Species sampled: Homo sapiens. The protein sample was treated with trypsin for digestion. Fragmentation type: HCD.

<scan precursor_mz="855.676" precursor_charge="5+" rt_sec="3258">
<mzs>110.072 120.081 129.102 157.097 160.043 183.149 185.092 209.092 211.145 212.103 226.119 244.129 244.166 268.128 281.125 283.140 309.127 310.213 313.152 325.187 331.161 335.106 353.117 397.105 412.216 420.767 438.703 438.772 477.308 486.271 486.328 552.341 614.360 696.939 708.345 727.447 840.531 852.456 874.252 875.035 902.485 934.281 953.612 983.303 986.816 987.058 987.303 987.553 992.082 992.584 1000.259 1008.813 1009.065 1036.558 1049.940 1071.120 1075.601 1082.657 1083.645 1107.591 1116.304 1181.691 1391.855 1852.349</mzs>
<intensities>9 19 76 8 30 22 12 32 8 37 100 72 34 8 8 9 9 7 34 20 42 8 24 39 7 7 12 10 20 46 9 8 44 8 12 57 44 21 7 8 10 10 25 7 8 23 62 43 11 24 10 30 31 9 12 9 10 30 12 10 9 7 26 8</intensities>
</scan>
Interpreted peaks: 244.166: y2, 486.271: y4, 614.360: y5, 727.447: y6, 840.531: y7, 420.767: y7 2+, 953.612: y8, 477.308: y8 2+, 1082.657: y9, 1391.855: y12, 875.035: y15 2+, 992.082: y17 2+, 1071.120: y19 2+, 244.129: b2, 331.161: b3, 129.102: y1-H2O, 226.119: b2-H2O, 313.152: b3-H2O, 157.097: int. SP-CO, 183.149: int. PI-CO, 185.092: int. SP, 211.145: int. PI, 212.103: int. PN, 310.213: int. PIV, 325.187: int. PNI, 412.216: int. SPNI, 552.341: int. PIVEI, 110.072: imm. H, 120.081: imm. F, 992.584: y17 2+ 13C
Sequence: DKSPNIQFEAFHVFKVFVASPHKTQPIVEILLKNQPK
Probability: 90%
Chemical formula: C201H313N51O52
Calculated monoisotopic mass: 4273.3416 Da
Bond coverage: 13 of 36
From protein: Calcium-binding protein 39-like (CAB39L, Q9H9S4)
Protein positions: 264-300
Protein's organism: Homo sapiens